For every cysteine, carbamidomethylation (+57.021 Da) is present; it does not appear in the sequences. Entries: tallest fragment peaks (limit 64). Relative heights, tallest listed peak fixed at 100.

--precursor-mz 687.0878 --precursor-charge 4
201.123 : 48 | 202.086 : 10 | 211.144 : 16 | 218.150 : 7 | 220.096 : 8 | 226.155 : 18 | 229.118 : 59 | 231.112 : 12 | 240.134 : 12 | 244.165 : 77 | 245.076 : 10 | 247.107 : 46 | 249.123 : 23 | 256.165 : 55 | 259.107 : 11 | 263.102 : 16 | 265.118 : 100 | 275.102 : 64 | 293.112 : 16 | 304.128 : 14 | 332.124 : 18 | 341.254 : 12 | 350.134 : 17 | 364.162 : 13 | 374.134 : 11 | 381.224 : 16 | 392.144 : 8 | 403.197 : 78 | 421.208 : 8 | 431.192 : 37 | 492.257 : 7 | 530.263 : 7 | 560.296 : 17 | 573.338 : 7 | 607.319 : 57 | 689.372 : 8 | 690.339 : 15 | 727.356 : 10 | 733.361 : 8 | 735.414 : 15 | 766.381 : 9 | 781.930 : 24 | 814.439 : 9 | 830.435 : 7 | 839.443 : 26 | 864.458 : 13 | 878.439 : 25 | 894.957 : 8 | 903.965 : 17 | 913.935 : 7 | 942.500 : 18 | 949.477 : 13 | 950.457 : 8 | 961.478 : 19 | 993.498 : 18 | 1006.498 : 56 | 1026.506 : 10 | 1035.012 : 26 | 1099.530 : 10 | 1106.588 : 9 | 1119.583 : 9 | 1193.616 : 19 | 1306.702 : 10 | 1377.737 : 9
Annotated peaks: 244.165 (y2 +PK); 381.224 (y3 +H); 607.319 (y5 +PE); 735.414 (y6 +K); 864.458 (y7 +E); 993.498 (y8 +E); 1106.588 (y9 +I); 1193.616 (y10 +S); 1306.702 (y11 +L); 1377.737 (y12 +A); 689.372 (y12 2+); 781.930 (y14 2+ +GK); 839.443 (y15 2+ +N[Deamidated]); 903.965 (y16 2+ +E); 961.478 (y17 2+ +D); 1035.012 (y18 2+ +F); 690.339 (y18 3+); 1099.530 (y19 2+ +E); 733.361 (y19 3+); 766.381 (y20 3+ +V); 293.112 (b2 +EY); 350.134 (b3 +G); 226.155 (y2-H2O); 492.257 (y4-H2O); 830.435 (y15-H2O 2+); 894.957 (y16-H2O 2+); 1026.506 (y18-NH3 2+); 275.102 (b2-H2O); 332.124 (b3-H2O); 431.192 (b4-H2O); 530.263 (b5-H2O); 265.118 (a2); 201.123 (int(LS)); 229.118 (int(VE)); 245.076 (int(DE)); 256.165 (int(GVV)); 263.102 (int(FD)); 364.162 (int(PEH)); 374.134 (int(EFD-H2O)); 392.144 (int(EFD))
Best candidate: EYGVVEFDEN[Deamidated]GKALSIEEKPEHPK
Confidence in the match: near certain, 99%
PTMs: deamidation on N10 | Chemical formula: C122H185N29O43 | Theoretical neutral mass: 2744.3181 Da | Backbone bonds with an ion: 19 of 23 | Residues the ladder does not order: E1-Y2, G11-K12, P20-E21, P23-K24

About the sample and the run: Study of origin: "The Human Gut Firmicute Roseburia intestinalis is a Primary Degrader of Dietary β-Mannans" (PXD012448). The biological source of the sample is Roseburia intestinalis L1-82. Sample conditions: strain: L1-82; genome: PRJNA30005; medium: YCFA with 0.5% glucose; time: mid-exponential phase. Digestion was done with trypsin. The instrument in this experiment was Q Exactive; ions were fragmented by HCD.